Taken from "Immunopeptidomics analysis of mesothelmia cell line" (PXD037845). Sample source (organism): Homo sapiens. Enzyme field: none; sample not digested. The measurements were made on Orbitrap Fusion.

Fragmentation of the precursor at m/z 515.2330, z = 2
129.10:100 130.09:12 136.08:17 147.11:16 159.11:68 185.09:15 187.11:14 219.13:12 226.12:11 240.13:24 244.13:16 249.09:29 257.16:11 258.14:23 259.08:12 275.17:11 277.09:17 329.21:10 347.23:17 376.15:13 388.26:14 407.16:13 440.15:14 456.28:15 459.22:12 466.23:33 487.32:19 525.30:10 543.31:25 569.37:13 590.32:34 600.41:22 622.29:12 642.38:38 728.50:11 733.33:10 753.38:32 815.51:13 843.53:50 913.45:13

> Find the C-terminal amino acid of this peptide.
Leucine or isoleucine (L/I).

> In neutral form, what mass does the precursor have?
(m/z − 1.00728) × 2 = 1028.451 Da.

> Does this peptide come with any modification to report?
Reportable modification: yes; oxidation on M1.

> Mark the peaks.
219.13 (y2) | 347.23 (y3) | 590.32 (y6) | 753.38 (y7) | 277.09 (b2) | 440.15 (b3) | 258.14 (y5-H2O^2) | 259.08 (b2-H2O) | 376.15 (b3-CH4SO) | 249.09 (a2) | 407.16 (int(EYGG)) | 136.08 (Imm-Y)

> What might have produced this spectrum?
{"M(+15.99)EYGGEKSL": "99%"}
Probable co-eluting peptide: SVDKIVIQK, 2+, precursor 515.32. Ions: 147.11 (y1) | 187.11 (b2) | 275.17 (y2) | 388.26 (y3) | 487.32 (y4) | 543.31 (b5) | 600.41 (y5) | 642.38 (b6) | 728.50 (y6) | 843.53 (y7)